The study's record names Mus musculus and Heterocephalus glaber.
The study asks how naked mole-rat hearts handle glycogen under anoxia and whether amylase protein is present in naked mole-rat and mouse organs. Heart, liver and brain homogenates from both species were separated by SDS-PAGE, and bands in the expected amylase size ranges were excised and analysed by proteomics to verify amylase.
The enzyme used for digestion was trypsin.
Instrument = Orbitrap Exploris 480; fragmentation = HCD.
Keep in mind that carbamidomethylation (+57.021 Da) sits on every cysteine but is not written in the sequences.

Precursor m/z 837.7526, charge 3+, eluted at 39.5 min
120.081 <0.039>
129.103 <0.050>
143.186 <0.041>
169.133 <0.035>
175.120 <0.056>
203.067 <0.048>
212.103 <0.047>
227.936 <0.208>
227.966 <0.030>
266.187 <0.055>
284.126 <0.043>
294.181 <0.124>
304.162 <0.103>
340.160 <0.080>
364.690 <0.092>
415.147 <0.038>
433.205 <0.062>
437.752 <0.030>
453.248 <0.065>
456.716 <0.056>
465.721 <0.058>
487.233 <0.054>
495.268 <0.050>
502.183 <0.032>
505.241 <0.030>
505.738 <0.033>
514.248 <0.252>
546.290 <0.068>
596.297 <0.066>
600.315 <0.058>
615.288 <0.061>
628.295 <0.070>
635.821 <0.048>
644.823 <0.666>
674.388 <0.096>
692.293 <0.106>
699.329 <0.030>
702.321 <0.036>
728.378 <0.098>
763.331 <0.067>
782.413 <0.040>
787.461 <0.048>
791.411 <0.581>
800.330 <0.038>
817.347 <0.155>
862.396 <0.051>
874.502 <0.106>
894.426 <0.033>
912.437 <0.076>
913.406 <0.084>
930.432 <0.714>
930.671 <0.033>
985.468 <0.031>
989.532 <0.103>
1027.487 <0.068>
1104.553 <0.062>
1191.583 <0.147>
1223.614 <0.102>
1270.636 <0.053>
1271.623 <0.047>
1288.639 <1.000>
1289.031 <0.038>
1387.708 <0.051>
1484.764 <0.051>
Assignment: IPNQFQSDPPVPSDDSIKIEER
Chance of being right: 98%
Formula: C109H171N29O39 | Calculated mass: 2510.2289 Da | Error: +2.8 ppm | Explained intensity: 75% | Backbone bonds with an ion: 17 of 21 | Protein match: Heme-binding protein 1 (Hebp1, G5BYF2) | Protein's organism: Heterocephalus glaber
Interpreted peaks: {"120.081": "imm F", "175.120": "y1", "203.067": "internal SD", "212.103": "internal PN", "294.181": "internal PPV", "304.162": "y2", "340.160": "internal PNQ", "415.147": "internal PSDD", "433.205": "y3", "437.752": "y7(2+)", "453.248": "b4", "487.233": "internal PNQF", "495.268": "y8(2+)", "546.290": "y4", "596.297": "y10(2+)", "600.315": "b5", "615.288": "internal PNQFQ", "635.821": "y11-18(2+)", "644.823": "y11(2+)", "674.388": "y5", "702.321": "internal PNQFQS", "728.378": "b6", "782.413": "y14-18(2+)", "787.461": "y6", "791.411": "y14(2+)", "874.502": "y7", "913.406": "b8-17", "930.432": "b8", "989.532": "y8", "1027.487": "b9", "1104.553": "y9", "1191.583": "y10", "1223.614": "b11", "1270.636": "y11-18", "1271.623": "y11-17", "1288.639": "y11", "1387.708": "y12", "1484.764": "y13"}